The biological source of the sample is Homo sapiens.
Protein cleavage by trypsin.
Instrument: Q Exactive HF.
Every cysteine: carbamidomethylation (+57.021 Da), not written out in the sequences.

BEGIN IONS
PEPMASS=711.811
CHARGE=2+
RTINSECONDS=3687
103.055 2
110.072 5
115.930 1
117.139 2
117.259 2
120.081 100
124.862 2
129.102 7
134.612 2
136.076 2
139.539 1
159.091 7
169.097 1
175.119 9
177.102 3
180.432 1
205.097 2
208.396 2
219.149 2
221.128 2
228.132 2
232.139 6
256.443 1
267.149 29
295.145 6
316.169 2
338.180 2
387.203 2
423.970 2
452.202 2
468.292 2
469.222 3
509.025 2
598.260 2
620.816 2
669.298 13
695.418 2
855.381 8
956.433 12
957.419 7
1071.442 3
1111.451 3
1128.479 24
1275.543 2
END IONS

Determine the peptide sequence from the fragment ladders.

Converting the precursor at m/z 711.811 (2+) to neutral mass gives 1421.607 Da.

y ions: C-terminus first, starting mass water plus a proton (19.018):
y1 175.119: +156.101 = R
y2 338.180: +163.061 = Y
y3 469.222: +131.042 = M
y4 598.260: +129.038 = E
y5 669.298: +71.038 = A
y6 855.381: +186.083 = W
y7 956.433: +101.052 = T
y8 1071.442: +115.009 = maybe D
y9 1128.479: +57.037 = G
y10 1275.543: +147.064 = F
The last y ion falls 147.07 short of MH+, which corresponds to F

These steps get as far as FFG<gap 115.009>TWAEMYR, leaving the gaps open.

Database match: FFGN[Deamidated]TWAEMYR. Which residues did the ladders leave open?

115.009: N[Deamidated], 115.027 by calculation
The whole peptide comes to 1421.607 Da, against 1421.607 measured.

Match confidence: 95%
Fragment assignments: 120.081 (imm. F), 136.076 (imm. Y), 159.091 (imm. W), 175.119 (y1+), 177.102 (internal FG-CO), 205.097 (internal FG), 267.149 (a2+), 295.145 (b2+), 338.180 (y2+), 452.202 (y3-NH3+), 469.222 (y3+), 598.260 (y4+), 669.298 (y5+), 855.381 (y6+), 956.433 (y7+), 1071.442 (y8+), 1111.451 (y9-NH3+), 1128.479 (y9+), 1275.543 (y10+)